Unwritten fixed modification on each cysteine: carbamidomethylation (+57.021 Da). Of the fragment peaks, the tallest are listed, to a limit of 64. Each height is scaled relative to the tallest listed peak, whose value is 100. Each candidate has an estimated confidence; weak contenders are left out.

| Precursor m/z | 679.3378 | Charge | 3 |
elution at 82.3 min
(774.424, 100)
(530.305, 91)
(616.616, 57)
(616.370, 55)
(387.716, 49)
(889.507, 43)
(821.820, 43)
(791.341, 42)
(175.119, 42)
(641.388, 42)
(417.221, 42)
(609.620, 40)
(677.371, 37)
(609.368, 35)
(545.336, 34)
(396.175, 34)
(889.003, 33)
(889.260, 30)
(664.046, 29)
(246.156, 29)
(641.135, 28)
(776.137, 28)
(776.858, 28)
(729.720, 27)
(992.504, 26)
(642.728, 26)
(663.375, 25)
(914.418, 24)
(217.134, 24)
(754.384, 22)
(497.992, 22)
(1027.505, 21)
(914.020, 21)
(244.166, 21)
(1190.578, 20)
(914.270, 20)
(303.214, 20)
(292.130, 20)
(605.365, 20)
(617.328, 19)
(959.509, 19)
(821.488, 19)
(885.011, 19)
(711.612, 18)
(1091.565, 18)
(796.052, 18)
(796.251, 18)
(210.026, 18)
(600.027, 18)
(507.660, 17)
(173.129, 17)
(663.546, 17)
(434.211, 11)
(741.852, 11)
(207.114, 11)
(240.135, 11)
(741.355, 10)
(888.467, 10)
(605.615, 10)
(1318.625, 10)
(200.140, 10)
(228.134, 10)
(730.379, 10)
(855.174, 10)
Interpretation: KQNIAYQYLCHLEEAR 0.90
Modified residues: only the fixed ones | Formula: C89H138N26O27S | Matched intensity: 15% | Cleavages seen: 10 of 15 | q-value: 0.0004 | Taxon: Nematostella vectensis | Neutral mass: 2034.992 Da | Stretches of unproven order: K1-I4, L12-E14
Interpreted peaks: 175.119 (y1); 246.156 (y2); 617.328 (y5); 754.384 (y6); 914.418 (y7); 1027.505 (y8); 1190.578 (y9); 1318.625 (y10); 741.355 (y11++); 776.858 (y12++); 240.135 (b2-NH3); 741.852 (y11++ isotope)

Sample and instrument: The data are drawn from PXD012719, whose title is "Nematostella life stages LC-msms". The sample was obtained from Nematostella vectensis. Protease for the digest: trypsin. Which instrument and fragmentation? Q Exactive and HCD.